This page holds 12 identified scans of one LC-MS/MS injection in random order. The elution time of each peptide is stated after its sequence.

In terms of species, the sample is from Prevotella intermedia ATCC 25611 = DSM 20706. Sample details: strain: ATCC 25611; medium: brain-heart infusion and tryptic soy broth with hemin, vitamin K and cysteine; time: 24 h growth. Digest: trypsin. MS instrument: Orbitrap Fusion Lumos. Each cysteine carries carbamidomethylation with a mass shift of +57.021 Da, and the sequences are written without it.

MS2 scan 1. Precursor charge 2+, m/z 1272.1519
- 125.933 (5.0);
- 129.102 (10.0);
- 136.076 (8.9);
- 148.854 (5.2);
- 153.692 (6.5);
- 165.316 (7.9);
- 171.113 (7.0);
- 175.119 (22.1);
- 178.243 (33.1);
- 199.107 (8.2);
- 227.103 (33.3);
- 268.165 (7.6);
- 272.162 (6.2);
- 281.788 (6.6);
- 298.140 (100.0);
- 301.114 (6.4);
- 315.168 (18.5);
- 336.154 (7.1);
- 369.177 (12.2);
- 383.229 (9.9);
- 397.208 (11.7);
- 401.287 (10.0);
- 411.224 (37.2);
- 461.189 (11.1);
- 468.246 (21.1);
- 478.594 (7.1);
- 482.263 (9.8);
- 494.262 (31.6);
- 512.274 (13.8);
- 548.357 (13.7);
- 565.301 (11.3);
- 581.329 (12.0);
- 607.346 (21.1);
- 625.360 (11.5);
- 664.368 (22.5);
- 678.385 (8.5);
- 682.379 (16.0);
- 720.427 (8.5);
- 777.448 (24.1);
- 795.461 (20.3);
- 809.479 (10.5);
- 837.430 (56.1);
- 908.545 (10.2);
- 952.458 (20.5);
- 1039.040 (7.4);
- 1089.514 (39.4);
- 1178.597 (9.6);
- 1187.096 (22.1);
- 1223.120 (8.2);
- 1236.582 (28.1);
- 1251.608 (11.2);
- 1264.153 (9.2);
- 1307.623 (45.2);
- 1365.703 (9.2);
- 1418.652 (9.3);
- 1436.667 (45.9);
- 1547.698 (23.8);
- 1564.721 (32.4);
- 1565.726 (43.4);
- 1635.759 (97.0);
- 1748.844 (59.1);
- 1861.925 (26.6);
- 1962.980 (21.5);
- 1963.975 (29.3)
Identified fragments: 171.113: b2+, 175.119: y1+, 199.107: internal-PE-CO, 227.103: internal-PE, 268.165: b3+, 298.140: internal-APE, 369.177: internal-APEA, 397.208: b4+, 401.287: y3+, 411.224: internal-PEAL, 468.246: b5+, 512.274: internal-PEALT, 548.357: y4+, 581.329: b6+, 625.360: internal-PEALTL, 664.368: b7-H2O+, 682.379: b7+, 777.448: b8-H2O+, 795.461: b8+, 837.430: y6+, 908.545: b9+, 952.458: y7+, 1089.514: y8+, 1178.597: y20-NH3++, 1187.096: y20++, 1236.582: y9+, 1307.623: y10+, 1418.652: y11-H2O+, 1436.667: y11+, 1547.698: y12-NH3+, 1564.721: y12+, 1565.726: y12+ isotope, 1635.759: y13+, 1748.844: y14+, 1861.925: y15+, 1962.980: y16+, 1963.975: y16+ isotope
Peptide call: VAPEALTLLAQEAFHDCEFLLR
Reliability: very strong
RT: 58.8 min

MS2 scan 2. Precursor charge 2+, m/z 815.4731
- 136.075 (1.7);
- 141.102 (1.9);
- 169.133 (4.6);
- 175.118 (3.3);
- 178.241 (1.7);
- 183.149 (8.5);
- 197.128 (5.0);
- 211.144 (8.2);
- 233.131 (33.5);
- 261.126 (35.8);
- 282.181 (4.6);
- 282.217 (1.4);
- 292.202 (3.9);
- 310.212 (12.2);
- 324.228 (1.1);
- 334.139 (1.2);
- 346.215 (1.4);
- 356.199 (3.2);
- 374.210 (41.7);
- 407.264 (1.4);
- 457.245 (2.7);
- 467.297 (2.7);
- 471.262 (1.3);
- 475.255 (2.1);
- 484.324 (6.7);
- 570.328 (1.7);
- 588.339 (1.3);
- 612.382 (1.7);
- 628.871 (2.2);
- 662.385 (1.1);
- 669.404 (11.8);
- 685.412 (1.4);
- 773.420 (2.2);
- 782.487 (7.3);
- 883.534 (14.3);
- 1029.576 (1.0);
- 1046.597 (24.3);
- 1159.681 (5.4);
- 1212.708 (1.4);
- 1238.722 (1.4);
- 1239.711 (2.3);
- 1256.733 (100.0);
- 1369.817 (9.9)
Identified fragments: 136.075: imm(Y), 175.118: y1+, 183.149: internal-LP-CO, 197.128: b2-CH4SO+, 211.144: internal-LP, 233.131: a2+, 261.126: b2+, 310.212: b3-CH4SO+, 324.228: internal-ILP, 346.215: a3+, 356.199: b3-H2O+, 374.210: b3+, 407.264: b4-CH4SO+, 467.297: y4-NH3+, 471.262: b4+, 475.255: internal-PIYT, 484.324: y4+, 588.339: internal-PIYTL, 612.382: y5+, 628.871: y11++, 669.404: y6+, 685.412: y12++, 782.487: y7+, 883.534: y8+, 1029.576: y9-NH3+, 1046.597: y9+, 1159.681: y10+, 1238.722: y11-H2O+, 1239.711: y11-NH3+, 1256.733: y11+, 1369.817: y12+
Peptide call: M[Oxidation]ILPIYTLGQPVLR
Reliability: very strong
RT: 50.7 min

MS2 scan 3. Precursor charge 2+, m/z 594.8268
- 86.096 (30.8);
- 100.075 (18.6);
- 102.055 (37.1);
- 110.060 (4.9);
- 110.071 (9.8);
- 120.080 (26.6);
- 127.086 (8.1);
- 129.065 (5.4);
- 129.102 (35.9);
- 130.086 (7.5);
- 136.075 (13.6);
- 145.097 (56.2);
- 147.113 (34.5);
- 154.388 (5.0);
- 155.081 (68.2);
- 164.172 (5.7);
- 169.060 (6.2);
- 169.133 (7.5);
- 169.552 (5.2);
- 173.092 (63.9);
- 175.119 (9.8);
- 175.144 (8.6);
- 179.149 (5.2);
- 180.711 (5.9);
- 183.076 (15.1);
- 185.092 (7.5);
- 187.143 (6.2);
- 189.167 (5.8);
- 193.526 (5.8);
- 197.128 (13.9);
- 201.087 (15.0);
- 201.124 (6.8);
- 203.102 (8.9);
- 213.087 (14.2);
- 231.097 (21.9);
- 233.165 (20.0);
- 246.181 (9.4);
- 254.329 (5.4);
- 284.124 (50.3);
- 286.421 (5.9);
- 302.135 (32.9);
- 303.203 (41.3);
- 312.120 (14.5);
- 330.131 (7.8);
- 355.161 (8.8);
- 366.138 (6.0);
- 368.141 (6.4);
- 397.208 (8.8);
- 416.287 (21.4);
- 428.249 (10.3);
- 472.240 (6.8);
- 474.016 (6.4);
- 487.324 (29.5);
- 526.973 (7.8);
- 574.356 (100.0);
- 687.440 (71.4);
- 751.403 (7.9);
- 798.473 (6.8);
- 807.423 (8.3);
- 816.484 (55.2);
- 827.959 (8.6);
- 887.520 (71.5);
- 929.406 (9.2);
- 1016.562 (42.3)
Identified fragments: 86.096: imm(L/I), 102.055: imm(E), 129.102: y1-H2O+, 130.086: y1-NH3+, 145.097: a2+, 147.113: y1+, 155.081: b2-H2O+, 173.092: b2+, 183.076: internal-EA-H2O, 201.087: internal-EA, 201.124: internal-IS, 203.102: internal-TE-CO, 213.087: internal-TE-H2O, 231.097: internal-TE, 246.181: y2+, 284.124: b3-H2O+, 302.135: b3+, 303.203: y3+, 312.120: internal-EAE-H2O, 330.131: internal-EAE, 355.161: b4-H2O+, 416.287: y4+, 487.324: y5+, 574.356: y6+, 687.440: y7+, 798.473: y8-H2O+, 816.484: y8+, 887.520: y9+, 1016.562: y10+
Peptide call: ATEAEISALGVK
Reliability: very strong
RT: 33.3 min

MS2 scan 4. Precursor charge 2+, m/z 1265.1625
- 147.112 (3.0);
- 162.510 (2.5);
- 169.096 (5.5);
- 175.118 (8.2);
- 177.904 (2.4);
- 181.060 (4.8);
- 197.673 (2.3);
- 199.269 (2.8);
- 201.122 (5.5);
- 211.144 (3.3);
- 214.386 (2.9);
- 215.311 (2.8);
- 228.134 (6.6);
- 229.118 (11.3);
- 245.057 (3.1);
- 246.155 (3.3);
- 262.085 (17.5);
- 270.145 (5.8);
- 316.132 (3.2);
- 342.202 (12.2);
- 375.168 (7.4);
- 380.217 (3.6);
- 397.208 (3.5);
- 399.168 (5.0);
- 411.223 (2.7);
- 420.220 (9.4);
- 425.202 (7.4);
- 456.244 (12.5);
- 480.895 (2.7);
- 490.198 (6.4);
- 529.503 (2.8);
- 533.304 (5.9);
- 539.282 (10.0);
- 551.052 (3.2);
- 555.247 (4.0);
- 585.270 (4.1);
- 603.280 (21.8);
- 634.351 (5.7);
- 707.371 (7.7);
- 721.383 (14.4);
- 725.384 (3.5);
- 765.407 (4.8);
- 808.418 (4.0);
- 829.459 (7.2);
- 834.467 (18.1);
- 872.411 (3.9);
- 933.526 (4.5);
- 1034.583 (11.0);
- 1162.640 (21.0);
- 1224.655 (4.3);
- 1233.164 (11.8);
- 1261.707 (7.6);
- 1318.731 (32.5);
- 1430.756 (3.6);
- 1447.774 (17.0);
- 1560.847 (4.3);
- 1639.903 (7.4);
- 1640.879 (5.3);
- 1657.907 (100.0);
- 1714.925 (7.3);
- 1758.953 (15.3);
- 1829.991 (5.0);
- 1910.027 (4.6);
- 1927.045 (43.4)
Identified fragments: 169.096: internal-PA, 175.118: y1+, 201.122: a2+, 211.144: internal-PL, 228.134: internal-LN, 229.118: b2+, 246.155: y2+, 262.085: internal-NM[Oxidation], 270.145: internal-PAT, 316.132: internal-M[Oxidation]PA, 342.202: b3+, 375.168: internal-LNM[Oxidation], 397.208: internal-PLEG, 420.220: y4+, 456.244: b4+, 533.304: y5+, 539.282: b5-CH4SO+, 585.270: b5-H2O+, 603.280: b5+, 634.351: y6+, 707.371: b7-CH4SO+, 721.383: y7+, 808.418: b8-CH4SO+, 829.459: y16++, 834.467: y8+, 872.411: b8+, 933.526: y9+, 1034.583: y10+, 1162.640: y11+, 1233.164: prec-CH4SO++, 1261.707: y12+, 1318.731: y13+, 1430.756: y14-NH3+, 1447.774: y14+, 1560.847: y15+, 1639.903: y16-H2O+, 1640.879: y16-NH3+, 1657.907: y16+, 1758.953: y17+, 1829.991: y18+, 1910.027: y19-NH3+, 1927.045: y19+
Peptide call: DLLNM[Oxidation]PATPLEGVQTVLSTLSSAR
Reliability: very strong
RT: 66.3 min

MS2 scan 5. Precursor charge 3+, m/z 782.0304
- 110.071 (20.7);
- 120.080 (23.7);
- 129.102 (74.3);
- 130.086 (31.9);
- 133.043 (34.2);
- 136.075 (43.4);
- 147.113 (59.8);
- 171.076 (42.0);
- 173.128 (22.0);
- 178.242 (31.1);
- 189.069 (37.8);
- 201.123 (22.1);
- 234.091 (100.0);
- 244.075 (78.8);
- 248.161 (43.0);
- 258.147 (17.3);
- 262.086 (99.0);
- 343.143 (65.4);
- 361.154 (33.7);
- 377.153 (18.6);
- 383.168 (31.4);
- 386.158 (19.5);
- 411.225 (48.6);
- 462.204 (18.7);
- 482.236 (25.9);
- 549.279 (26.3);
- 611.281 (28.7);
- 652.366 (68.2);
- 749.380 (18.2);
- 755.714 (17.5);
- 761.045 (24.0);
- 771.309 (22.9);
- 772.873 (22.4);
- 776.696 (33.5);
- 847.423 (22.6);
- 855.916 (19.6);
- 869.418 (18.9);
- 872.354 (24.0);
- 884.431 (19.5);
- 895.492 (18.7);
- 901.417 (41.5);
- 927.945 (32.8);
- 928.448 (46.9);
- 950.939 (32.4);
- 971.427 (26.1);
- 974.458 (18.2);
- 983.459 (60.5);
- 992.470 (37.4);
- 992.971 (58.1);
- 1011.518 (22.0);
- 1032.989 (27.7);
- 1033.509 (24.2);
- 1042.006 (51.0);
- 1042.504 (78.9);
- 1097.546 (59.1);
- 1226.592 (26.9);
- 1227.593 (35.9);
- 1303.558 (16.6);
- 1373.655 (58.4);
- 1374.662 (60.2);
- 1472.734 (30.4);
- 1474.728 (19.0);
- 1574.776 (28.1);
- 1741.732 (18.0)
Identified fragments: 110.071: imm(H), 120.080: imm(F), 129.102: y1-H2O+, 130.086: y1-NH3+, 133.043: a1+, 136.075: imm(Y), 147.113: y1+, 173.128: internal-TV-CO, 201.123: internal-TV, 234.091: a2+, 244.075: b2-H2O+, 248.161: y2+, 262.086: b2+, 343.143: b3-H2O+, 361.154: b3+, 377.153: b7-H2O++, 383.168: internal-SGHT, 386.158: b7++, 411.225: y3+, 549.279: y10++, 652.366: y6+, 771.309: b7+, 855.916: y15++, 872.354: b8+, 884.431: y16++, 895.492: y8+, 927.945: y17++, 928.448: y17++ isotope, 971.427: b9+, 983.459: y18-H2O++, 992.470: y18++, 992.971: y18++ isotope, 1032.989: y19-H2O++, 1042.006: y19++, 1042.504: y19++ isotope, 1097.546: y10+, 1226.592: y11+, 1227.593: y11+ isotope, 1373.655: y12+, 1374.662: y12+ isotope, 1472.734: y13+
Peptide call: CTVESGHTVFESDDKGALYTK
Reliability: very strong
RT: 28.5 min

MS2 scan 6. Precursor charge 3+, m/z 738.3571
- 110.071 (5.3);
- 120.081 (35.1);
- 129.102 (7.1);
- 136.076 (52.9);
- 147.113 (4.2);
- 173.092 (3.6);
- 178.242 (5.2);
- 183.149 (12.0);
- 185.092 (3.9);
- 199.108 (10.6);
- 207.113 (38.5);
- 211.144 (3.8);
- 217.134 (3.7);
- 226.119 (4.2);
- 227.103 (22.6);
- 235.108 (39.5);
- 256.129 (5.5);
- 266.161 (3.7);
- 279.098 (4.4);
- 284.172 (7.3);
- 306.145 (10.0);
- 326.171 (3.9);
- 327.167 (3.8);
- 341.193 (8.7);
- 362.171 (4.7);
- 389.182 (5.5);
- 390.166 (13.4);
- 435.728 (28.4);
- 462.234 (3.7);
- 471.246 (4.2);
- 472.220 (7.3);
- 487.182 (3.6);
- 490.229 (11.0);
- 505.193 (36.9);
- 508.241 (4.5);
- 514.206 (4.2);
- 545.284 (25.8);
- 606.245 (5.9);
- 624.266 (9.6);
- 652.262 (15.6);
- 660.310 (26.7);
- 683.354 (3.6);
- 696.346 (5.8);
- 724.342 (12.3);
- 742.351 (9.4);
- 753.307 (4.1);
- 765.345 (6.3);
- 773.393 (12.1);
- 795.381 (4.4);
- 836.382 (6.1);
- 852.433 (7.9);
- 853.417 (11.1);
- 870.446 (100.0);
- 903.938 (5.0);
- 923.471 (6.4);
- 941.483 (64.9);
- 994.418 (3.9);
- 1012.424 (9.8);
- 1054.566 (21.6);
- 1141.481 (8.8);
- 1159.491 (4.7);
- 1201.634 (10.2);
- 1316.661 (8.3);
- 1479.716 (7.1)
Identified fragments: 110.071: imm(H), 120.081: imm(F), 129.102: y1-H2O+, 136.076: imm(Y), 147.113: y1+, 173.092: internal-AT, 183.149: internal-PI-CO, 199.108: internal-TP, 207.113: a2+, 211.144: internal-PI, 227.103: internal-PE, 235.108: b2+, 266.161: y2-H2O+, 279.098: internal-YD, 284.172: y2+, 306.145: b3+, 326.171: internal-PID, 341.193: y3+, 389.182: b4-H2O+, 390.166: internal-PEY, 435.728: y8++, 471.246: y9++, 490.229: b5-H2O+, 505.193: internal-PEYD, 508.241: b5+, 545.284: y5+, 652.262: internal-PEYDF, 660.310: y6+, 765.345: internal-PEYDFI, 773.393: y7+, 852.433: y8-H2O+, 853.417: y15++, 870.446: y8+, 903.938: y16++, 923.471: y9-H2O+, 941.483: y9+, 994.418: b9-H2O+, 1012.424: b9+, 1054.566: y10+, 1141.481: b10-H2O+, 1159.491: b10+, 1201.634: y11+, 1316.661: y12+, 1479.716: y13+
Peptide call: YAATTPEYDFIAPIDGFGHK
Reliability: very strong
RT: 46.2 min

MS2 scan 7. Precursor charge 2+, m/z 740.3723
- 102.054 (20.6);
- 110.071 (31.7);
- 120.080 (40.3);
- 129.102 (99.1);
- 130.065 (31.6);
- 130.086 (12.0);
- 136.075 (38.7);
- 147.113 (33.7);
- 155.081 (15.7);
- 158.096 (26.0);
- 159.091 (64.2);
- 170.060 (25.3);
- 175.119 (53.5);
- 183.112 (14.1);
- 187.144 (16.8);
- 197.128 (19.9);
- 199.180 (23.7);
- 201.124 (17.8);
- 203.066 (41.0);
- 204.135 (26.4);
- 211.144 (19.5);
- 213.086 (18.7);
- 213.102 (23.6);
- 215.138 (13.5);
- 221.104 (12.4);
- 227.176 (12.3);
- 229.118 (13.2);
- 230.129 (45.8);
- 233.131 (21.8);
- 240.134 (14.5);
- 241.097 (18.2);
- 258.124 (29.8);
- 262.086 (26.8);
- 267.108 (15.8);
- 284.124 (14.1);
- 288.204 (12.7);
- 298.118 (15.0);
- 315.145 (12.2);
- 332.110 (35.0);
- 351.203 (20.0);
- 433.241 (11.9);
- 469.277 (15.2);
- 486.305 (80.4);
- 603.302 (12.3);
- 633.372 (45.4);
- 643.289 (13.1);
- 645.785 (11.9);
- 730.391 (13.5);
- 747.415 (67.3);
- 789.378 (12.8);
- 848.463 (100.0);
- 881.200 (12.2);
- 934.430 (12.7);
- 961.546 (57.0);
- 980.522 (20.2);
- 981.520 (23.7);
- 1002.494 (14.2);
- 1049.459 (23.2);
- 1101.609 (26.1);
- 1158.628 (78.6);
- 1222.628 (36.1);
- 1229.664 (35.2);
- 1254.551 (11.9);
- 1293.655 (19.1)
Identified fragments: 120.080: imm(F), 159.091: imm(W), 175.119: y1+, 230.129: a2+, 258.124: b2+, 262.086: internal-GGM[Oxidation], 288.204: y2+, 315.145: b3+, 469.277: y4-NH3+, 486.305: y4+, 603.302: y11-NH3++, 633.372: y5+, 730.391: y6-NH3+, 747.415: y6+, 848.463: y7+, 961.546: y8+, 1101.609: y10-CH4SO+, 1158.628: y11-CH4SO+, 1222.628: y11+, 1229.664: y12-CH4SO+, 1293.655: y12+
Peptide call: WAGGM[Oxidation]LTNFPTIR
Reliability: very strong
Likely interfering peptide: SDEVDYSADFFGK (2+), giving 147.113: y1+, 203.066: b2+, 204.135: y2+, 332.110: b3+, 351.203: y3+, 934.430: y8+, 1049.459: y9+
RT: 43.1 min

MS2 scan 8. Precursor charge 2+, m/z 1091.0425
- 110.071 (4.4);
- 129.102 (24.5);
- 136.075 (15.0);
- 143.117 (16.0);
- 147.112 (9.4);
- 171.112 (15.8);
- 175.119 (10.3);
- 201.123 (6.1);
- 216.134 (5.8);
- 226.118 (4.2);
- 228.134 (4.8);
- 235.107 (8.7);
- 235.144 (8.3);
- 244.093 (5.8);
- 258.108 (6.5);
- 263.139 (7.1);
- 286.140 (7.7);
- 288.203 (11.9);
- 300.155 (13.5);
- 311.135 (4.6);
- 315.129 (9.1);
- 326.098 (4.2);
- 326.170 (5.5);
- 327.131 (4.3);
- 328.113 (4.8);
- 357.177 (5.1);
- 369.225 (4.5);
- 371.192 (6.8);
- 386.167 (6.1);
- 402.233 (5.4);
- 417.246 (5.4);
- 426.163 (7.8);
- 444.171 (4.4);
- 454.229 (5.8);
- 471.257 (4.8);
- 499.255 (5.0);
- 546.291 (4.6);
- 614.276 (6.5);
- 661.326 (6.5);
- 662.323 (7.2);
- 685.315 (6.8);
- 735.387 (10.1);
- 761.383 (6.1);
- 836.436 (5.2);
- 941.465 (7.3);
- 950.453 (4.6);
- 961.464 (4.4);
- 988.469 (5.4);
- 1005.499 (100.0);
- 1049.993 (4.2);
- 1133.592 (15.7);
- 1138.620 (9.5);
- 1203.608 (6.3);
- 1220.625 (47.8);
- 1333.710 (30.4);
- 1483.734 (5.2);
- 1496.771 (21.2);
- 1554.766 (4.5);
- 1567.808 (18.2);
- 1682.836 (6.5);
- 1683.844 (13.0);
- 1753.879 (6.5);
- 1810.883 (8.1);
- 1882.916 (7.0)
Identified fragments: 136.075: imm(Y), 143.117: a2+, 171.112: b2+, 175.119: y1+, 201.123: internal-LS, 216.134: internal-SK, 235.107: internal-AY, 244.093: internal-GAD, 258.108: internal-EAG, 288.203: y2+, 300.155: b3+, 315.129: internal-AGAD, 371.192: b4+, 417.246: y3+, 471.257: a6+, 499.255: b6+, 546.291: y4+, 614.276: b7+, 685.315: b8+, 761.383: y6+, 941.465: y17++, 961.464: b10+, 988.469: y8-NH3+, 1005.499: y8+, 1133.592: y9+, 1203.608: y10-NH3+, 1220.625: y10+, 1333.710: y11+, 1496.771: y12+, 1567.808: y13+, 1682.836: y14+, 1683.844: y14+ isotope, 1753.879: y15+, 1810.883: y16+
Peptide call: GIEAGADAYLSKPFNTEELR
Reliability: very strong
RT: 40.9 min

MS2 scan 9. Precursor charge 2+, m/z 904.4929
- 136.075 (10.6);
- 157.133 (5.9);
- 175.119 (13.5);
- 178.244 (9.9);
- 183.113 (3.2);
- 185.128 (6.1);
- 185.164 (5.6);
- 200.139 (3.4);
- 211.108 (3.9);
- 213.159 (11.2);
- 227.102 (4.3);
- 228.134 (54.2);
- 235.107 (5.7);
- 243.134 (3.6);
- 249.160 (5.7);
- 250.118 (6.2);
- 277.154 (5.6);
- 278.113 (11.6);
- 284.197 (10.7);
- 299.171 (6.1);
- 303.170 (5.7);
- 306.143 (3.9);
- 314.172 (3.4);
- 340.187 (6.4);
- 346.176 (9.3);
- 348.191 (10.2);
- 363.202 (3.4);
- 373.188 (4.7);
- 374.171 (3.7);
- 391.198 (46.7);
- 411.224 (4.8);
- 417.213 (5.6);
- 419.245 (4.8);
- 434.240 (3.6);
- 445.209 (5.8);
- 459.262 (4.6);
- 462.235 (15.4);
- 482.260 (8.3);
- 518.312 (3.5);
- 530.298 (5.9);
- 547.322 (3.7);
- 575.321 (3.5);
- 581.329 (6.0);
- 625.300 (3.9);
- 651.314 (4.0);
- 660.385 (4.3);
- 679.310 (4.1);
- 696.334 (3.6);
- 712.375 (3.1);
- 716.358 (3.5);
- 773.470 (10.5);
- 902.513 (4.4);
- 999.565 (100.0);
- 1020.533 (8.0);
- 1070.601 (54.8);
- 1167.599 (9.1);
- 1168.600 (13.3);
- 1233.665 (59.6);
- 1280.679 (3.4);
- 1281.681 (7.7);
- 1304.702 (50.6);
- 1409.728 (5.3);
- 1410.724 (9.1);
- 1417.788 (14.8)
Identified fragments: 136.075: imm(Y), 157.133: internal-LA-CO, 175.119: y1+, 185.128: internal-LA, 200.139: a2+, 211.108: b2-NH3+, 227.102: internal-PE, 228.134: b2+, 235.107: internal-AY, 243.134: internal-EI, 249.160: internal-YL-CO, 250.118: internal-NY-CO, 277.154: internal-YL, 278.113: internal-NY, 306.143: internal-AYA, 314.172: internal-EIA, 340.187: internal-PEI, 348.191: internal-YLA, 363.202: a3+, 373.188: b3-H2O+, 374.171: b3-NH3+, 391.198: b3+, 411.224: internal-APEI, 419.245: y3+, 462.235: internal-NYLA, 482.260: internal-PEIAA, 518.312: y4+, 547.322: a5+, 575.321: b5+, 581.329: internal-PEIAAV, 660.385: y6+, 773.470: y7+, 902.513: y8+, 999.565: y9+, 1070.601: y10+, 1233.665: y11+, 1304.702: y12+, 1417.788: y13+
Peptide call: INYLAYAPEIAAVMLR
Reliability: very strong
RT: 60.2 min

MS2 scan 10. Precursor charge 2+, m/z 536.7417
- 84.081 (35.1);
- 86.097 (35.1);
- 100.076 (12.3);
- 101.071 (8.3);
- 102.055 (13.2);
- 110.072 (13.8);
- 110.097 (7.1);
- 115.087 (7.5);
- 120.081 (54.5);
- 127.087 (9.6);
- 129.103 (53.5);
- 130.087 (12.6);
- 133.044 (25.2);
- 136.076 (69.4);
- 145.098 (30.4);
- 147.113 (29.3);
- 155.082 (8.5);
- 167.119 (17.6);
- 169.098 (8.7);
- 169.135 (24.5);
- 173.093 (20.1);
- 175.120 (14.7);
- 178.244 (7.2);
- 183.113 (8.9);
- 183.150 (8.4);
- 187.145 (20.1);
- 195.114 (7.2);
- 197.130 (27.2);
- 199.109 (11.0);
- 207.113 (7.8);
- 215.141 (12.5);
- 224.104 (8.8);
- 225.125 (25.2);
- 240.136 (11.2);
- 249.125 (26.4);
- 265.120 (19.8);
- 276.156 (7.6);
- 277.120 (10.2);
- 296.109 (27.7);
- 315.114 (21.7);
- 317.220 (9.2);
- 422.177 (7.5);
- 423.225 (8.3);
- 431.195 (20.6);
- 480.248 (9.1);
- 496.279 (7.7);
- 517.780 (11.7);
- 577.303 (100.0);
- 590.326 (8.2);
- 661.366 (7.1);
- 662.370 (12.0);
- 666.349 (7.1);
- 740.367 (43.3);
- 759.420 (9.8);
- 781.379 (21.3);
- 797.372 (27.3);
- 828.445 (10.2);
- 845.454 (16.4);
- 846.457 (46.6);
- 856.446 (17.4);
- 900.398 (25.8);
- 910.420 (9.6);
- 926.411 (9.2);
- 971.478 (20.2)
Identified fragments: 84.081: imm(K-NH3), 102.055: imm(E), 120.081: imm(F), 129.103: y1-H2O+, 130.087: y1-NH3+, 133.044: imm(C(cam)), 136.076: imm(Y), 145.098: a2+, 147.113: y1+, 155.082: b2-H2O+, 173.093: b2+, 276.156: y2+, 315.114: b3-H2O+, 423.225: y3+, 431.195: internal-PGFE, 480.248: y4+, 577.303: y5+, 740.367: y6+, 900.398: y7+
Peptide call: ATCYPGFEK
Reliability: very strong
RT: 27.0 min

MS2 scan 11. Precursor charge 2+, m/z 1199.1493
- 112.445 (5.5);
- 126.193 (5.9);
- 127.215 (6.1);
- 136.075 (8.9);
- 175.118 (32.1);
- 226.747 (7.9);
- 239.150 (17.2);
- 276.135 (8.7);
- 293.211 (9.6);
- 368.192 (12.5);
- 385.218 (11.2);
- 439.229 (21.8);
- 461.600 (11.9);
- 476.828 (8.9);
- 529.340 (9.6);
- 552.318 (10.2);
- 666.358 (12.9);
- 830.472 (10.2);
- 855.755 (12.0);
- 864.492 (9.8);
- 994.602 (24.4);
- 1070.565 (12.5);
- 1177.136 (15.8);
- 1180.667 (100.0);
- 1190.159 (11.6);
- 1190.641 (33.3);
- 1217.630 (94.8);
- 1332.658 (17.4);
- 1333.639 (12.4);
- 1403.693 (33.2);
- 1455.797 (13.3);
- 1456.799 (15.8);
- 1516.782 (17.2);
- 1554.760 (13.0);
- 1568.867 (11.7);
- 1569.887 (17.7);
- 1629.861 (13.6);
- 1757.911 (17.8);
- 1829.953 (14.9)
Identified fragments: 136.075: imm(Y), 175.118: y1+, 239.150: b2-NH3+, 276.135: internal-FQ, 368.192: b3-NH3+, 385.218: b3+, 439.229: b4-NH3+, 552.318: b5-NH3+, 666.358: y5+, 864.492: b8-NH3+, 994.602: b9+, 1070.565: y8+, 1180.667: b11+, 1190.641: prec-NH3++, 1217.630: y9+, 1332.658: y10+, 1403.693: y11+, 1455.797: b13+, 1456.799: b13+ isotope, 1516.782: y12+, 1568.867: b14+, 1629.861: y13+, 1757.911: y14+
Peptide call: VREALAQLLADFQIYYTNLR
Reliability: very strong
RT: 59.7 min

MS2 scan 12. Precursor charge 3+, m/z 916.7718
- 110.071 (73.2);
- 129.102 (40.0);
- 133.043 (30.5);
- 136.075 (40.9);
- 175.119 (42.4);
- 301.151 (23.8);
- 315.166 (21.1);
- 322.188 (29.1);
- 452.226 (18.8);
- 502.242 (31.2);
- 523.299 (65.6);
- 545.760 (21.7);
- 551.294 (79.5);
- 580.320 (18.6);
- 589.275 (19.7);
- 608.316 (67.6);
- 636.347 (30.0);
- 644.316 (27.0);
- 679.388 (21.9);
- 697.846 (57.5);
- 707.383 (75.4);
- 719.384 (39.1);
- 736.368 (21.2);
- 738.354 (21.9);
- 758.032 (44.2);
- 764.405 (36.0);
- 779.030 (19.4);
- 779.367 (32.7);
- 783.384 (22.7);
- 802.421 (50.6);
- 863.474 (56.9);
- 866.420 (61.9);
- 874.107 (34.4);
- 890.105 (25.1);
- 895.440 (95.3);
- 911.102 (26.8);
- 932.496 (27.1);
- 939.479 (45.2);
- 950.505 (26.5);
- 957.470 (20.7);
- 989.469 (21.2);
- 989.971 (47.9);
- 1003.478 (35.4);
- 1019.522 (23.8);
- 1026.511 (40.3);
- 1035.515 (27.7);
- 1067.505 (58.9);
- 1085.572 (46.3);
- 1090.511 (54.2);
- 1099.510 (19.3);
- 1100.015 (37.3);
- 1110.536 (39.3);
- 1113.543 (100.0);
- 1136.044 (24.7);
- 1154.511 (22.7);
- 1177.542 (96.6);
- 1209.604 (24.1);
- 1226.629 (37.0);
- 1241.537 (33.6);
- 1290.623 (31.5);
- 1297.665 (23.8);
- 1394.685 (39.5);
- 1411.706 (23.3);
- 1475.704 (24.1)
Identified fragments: 110.071: imm(H), 133.043: imm(C(cam)), 175.119: y1+, 301.151: b4+, 315.166: internal-SQV, 322.188: y2+, 523.299: a6+, 551.294: b6+, 580.320: a7+, 608.316: b7+, 636.347: y5+, 679.388: a8+, 697.846: b15++, 707.383: b8+, 719.384: y6-CH4SO+, 764.405: b9+, 783.384: y6+, 863.474: b10+, 866.420: y7-CH4SO+, 895.440: prec-CH4SO+++, 911.102: prec-NH3+++, 932.496: b11-H2O+, 950.505: b11+, 1003.478: y8-CH4SO+, 1067.505: y20-CH4SO++, 1090.511: y20-H2O++, 1099.510: y20++, 1100.015: y20++ isotope, 1110.536: b12+, 1154.511: y9+, 1177.542: y10-CH4SO+, 1209.604: b13+, 1241.537: y10+, 1290.623: y11-CH4SO+, 1394.685: b15+, 1475.704: y13-CH4SO+
Peptide call: VSGGLHGVGVSCVNALSSHM[Oxidation]M[Oxidation]SQVFR
Reliability: very strong
RT: 34.1 min